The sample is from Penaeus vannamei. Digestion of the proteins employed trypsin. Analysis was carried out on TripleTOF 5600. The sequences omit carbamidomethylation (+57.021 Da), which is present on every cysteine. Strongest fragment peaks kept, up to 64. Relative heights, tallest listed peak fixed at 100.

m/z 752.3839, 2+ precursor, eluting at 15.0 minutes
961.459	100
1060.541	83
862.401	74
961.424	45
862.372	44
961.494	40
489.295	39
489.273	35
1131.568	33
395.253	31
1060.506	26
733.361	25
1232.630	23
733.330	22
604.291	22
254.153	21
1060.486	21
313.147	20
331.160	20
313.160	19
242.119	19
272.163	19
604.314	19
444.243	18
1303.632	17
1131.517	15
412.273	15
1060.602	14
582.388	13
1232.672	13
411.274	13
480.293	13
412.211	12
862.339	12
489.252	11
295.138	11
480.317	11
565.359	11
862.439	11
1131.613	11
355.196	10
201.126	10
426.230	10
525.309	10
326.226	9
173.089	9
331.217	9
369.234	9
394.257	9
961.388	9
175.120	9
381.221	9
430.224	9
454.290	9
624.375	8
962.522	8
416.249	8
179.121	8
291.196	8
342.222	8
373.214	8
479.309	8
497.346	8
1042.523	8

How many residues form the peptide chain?
15 residues in total.

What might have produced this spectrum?
1. LSATAVVEEDGTGVR - very high, 99%

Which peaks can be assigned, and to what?
961.459 (y9+), 1060.541 (y10+), 862.401 (y8+), 489.273 (y5+), 1131.568 (y11+), 733.361 (y7+), 1232.630 (y12+), 254.153 (b3-H2O+), 272.163 (b3+), 604.314 (y6+), 444.243 (b5+), 1303.632 (y13+), 355.196 (b4-H2O+), 201.126 (b2+), 426.230 (b5-H2O+), 525.309 (b6-H2O+), 331.217 (y3+), 175.120 (y1+), 624.375 (b7-H2O+), 373.214 (b4+), 1042.523 (y10-H2O+)

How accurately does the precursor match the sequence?
Computed m/z 752.3861, giving -2.9 ppm error.

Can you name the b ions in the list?
b2, b3, b4 and b5.

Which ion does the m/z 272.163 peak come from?
m/z 272.163 = b3+; the first 3 residues (LSA), charge 1+.

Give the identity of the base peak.
The ion observed at m/z 961.459 is y9+. It represents the last 9 residues (VEEDGTGVR), charge 1+.